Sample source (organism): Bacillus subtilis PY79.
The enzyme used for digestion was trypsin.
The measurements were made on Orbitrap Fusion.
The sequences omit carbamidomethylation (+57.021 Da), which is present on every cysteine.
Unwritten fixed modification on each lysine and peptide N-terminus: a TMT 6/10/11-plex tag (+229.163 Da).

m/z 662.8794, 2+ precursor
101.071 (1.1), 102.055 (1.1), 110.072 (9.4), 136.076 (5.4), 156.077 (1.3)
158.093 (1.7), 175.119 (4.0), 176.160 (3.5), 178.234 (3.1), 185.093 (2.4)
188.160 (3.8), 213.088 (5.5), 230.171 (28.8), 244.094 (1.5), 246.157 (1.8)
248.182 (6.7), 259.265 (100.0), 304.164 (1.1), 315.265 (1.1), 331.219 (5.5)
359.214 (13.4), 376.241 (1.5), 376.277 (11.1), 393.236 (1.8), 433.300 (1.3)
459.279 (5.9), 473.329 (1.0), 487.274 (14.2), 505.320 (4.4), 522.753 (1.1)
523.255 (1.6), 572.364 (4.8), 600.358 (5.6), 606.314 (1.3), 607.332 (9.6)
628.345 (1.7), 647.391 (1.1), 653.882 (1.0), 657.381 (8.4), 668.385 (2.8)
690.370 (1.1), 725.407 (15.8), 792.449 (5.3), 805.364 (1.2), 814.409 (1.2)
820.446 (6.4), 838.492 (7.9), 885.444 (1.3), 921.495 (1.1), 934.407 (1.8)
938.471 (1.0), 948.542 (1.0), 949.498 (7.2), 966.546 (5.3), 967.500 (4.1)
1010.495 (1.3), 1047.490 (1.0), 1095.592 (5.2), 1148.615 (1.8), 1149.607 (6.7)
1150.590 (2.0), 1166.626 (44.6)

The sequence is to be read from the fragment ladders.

The neutral mass of the precursor (m/z 662.8794, 2+) is 1323.744 Da.

Reading the y ions from the C-terminus, with water plus a proton (19.018) as the start:
y1 376.277: +357.259 = K(+229.16)
y2 505.320: +129.043 = E
y3 668.385: +163.065 = Y
y4 725.407: +57.022 = G
y5 838.492: +113.085 = L/I
y6 966.546: +128.054 = Q
From the last y ion to the whole peptide (MH+): 358.21 = E with the terminal +229.16

b-ion series, N-terminus onward, starting at 1.007 (a proton):
b1 359.214: +358.207 = E with the terminal +229.16
b2 487.274: +128.060 = Q
b3 600.358: +113.084 = L/I
b4 657.381: +57.023 = G
b5 820.446: +163.065 = Y
Remaining mass between the last b ion and MH+ - H2O: 486.29 = a mass that would fit E + K(+229.16)

Answer: the peptide is EQLGYEK, with calculated mass 1323.744 Da. The steps do not tell L from I, so the letters chosen there are not shown by the ladders.

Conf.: confident, 99%
What each peak is:
101.07: Imm-Q
102.06: Imm-E
136.08: Imm-Y
230.17: tag ion
331.22: a1
359.21: b1
376.28: y1
459.28: a2
487.27: b2
505.32: y2
572.36: a3
600.36: b3
653.88: precursor-H2O++
657.38: b4
668.39: y3
725.41: y4
792.45: a5
820.45: b5
838.49: y5
948.54: y6-H2O
966.55: y6